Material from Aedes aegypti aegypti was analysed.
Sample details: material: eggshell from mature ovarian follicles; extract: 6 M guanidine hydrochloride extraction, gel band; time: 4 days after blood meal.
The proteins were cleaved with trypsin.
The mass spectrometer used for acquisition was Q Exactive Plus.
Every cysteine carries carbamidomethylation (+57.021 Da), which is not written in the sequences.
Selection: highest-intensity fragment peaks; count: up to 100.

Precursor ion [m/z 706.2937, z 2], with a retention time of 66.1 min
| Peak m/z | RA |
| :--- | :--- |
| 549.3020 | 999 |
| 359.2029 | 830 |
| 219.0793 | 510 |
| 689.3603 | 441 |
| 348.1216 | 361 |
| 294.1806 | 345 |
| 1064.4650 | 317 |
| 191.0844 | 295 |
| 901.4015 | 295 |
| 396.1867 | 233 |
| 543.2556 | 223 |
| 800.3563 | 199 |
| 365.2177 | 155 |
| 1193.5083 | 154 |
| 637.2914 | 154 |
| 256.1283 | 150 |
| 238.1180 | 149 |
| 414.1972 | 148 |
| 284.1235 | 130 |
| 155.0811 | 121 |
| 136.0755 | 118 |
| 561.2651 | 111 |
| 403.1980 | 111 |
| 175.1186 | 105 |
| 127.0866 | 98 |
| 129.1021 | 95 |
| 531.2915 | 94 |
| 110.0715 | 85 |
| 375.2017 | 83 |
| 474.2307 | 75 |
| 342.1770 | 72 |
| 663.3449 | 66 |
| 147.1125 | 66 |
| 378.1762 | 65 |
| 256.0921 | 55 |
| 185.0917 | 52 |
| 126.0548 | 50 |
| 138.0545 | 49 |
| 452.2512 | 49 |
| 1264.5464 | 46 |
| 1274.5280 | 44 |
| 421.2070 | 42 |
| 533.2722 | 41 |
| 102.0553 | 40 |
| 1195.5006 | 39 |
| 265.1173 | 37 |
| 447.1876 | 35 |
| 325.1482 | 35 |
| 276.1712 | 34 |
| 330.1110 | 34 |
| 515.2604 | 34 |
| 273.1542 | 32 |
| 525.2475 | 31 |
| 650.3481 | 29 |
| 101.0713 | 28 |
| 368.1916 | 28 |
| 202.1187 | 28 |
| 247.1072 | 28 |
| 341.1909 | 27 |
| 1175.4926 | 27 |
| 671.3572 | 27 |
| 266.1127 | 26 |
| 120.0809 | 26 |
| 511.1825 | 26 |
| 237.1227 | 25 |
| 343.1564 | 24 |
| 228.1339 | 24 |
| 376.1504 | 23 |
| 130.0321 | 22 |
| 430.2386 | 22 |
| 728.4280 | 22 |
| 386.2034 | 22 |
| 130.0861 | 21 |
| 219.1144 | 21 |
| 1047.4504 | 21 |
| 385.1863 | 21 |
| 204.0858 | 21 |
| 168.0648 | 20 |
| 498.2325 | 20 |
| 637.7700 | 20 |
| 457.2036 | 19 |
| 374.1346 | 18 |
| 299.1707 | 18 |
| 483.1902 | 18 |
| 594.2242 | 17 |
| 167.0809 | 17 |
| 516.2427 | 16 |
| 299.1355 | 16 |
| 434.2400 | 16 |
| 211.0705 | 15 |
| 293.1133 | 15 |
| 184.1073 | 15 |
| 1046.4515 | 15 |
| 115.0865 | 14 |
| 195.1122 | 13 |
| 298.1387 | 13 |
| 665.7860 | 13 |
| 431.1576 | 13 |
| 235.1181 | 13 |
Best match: M(+15.99)AEYTYYDPSR, confident
Elemental formula: C62H86N14O22S | Theoretical neutral mass: 1410.5762 Da | Precursor error: -2.4 ppm | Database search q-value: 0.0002 | Stretches of unproven order: P9-S10
Peak identities: 175.1186 -> y(1), 359.2029 -> y(3), 474.2307 -> y(4), 637.2914 -> y(5), 800.3563 -> y(6), 901.4015 -> y(7), 1064.4650 -> y(8), 1193.5083 -> y(9), 1264.5464 -> y(10), 219.0793 -> b(2), 348.1216 -> b(3), 511.1825 -> b(4), 341.1909 -> y(3)-H2O, 342.1770 -> y(3)-NH3, 457.2036 -> y(4)-NH3, 1046.4515 -> y(8)-H2O, 1175.4926 -> y(9)-H2O, 155.0811 -> b(2)-CH4SO, 284.1235 -> b(3)-CH4SO, 330.1110 -> b(3)-H2O, 447.1876 -> b(4)-CH4SO, 594.2242 -> b(5)-H2O, 191.0844 -> a(2), 483.1902 -> a(4), 167.0809 -> PS-H2O internal, 185.0917 -> PS internal, 237.1227 -> YT-CO internal, 247.1072 -> YT-H2O internal, 265.1173 -> YT internal, 293.1133 -> EY internal, 376.1504 -> YDP internal, 102.0553 -> imm E, 136.0755 -> imm Y